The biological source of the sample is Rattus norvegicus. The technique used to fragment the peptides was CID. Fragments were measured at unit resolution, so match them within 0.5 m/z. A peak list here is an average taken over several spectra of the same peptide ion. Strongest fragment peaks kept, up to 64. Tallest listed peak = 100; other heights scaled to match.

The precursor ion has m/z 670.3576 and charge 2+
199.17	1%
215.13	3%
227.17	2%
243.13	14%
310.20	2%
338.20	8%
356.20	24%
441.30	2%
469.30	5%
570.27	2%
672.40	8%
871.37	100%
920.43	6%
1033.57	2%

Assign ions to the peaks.
ion	m/z
y4	570.27
y7 +PGF	871.37
b2 +EL	243.13
b3 +I	356.20
b3-H2O	338.20
a2	215.13
a4	441.30

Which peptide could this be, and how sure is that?
1. ELILPGFTFM(ox)R | secure

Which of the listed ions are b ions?
b2 and b3.

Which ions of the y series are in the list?
y4 and y7.